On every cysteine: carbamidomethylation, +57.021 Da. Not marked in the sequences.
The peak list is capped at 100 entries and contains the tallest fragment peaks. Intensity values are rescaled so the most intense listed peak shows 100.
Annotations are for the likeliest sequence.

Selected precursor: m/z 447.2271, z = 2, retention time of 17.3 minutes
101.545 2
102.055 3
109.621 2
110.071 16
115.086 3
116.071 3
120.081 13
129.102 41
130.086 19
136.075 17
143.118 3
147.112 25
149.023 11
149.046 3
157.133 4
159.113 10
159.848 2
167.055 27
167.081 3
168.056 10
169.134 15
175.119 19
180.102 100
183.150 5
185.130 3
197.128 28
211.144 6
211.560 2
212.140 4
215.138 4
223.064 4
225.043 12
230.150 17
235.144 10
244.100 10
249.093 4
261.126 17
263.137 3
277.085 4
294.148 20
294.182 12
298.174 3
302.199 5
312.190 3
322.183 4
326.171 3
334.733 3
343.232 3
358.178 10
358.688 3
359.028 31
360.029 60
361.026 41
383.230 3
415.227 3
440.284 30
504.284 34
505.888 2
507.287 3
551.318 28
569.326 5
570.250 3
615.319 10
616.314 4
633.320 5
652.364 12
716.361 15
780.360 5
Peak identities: E immonium 102.055 | y1-H2O+ 129.102 | y1-NH3+ 130.086 | y1+ 147.112 | b2-CH4SO+ 197.128 | y2-CH4SO+ 230.150 | b2+ 261.126 | y2+ 294.148 | b3-CH4SO+ 326.171 | y3-CH4SO+ 343.232 | parent-CH4SO++ 415.227 | y4-CH4SO+ 440.284 | y4+ 504.284 | y5-CH4SO+ 569.326 | y5-H2O+ 615.319 | y6-CH4SO+ 716.361 | y6+ 780.360
Rank 1: LM[Oxidation]EPLM[Oxidation]K (prob. 0.99)
Molecular formula: C38H68N8O12S2 | Calculated mass: 892.4398 Da | Error: -0.2 ppm | Bonds covered: 5 of 6 | Protein match: Elongation factor G, mitochondrial (PHATRDRAFT_11189, B7FVU7) | Position in protein: 633-639 | Measured neutral mass: 892.440 Da

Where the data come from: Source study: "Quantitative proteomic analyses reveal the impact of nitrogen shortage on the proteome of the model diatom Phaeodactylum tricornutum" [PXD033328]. Sample organism: Phaeodactylum tricornutum. Experimental condition: strain: Pt1 CCMP2561; material: cells; time: 7 days. Protein cleavage by trypsin. The measurements used Q Exactive HF as the mass spectrometer and HCD for fragmentation.